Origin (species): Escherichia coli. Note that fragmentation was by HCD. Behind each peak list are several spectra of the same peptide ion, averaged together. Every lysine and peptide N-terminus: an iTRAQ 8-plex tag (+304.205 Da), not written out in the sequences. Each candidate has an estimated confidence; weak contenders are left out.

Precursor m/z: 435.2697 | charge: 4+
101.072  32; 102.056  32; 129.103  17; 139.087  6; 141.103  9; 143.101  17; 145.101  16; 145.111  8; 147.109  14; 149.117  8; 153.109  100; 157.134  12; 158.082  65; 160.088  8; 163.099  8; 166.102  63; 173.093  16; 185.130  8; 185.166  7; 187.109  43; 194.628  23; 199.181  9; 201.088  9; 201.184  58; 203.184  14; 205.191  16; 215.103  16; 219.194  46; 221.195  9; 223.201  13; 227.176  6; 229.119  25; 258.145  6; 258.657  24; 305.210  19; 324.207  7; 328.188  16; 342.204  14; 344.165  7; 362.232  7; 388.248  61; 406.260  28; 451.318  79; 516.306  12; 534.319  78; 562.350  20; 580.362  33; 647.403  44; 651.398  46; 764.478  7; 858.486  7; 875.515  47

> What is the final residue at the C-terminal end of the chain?
Lysine [K].

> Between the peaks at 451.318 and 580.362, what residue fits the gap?
A residue mass of 129.043, that of glutamate (E), matches the observed gap of 129.044.

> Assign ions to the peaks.
y1 451.318
b2 534.319
b5 875.515
y3 651.398
b3 647.403
y2 580.362
imm Q 101.072
imm E 102.056
b1 406.260
y2-H2O 562.350
tag ion 305.210
internal-IDV 328.188
internal-LID 342.204
b2-H2O 516.306
b5-NH3 858.486
y4 764.478

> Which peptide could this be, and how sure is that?
1) TQLIDVIAEK: 0.99

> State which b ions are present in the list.
b1, b2, b3 and b5.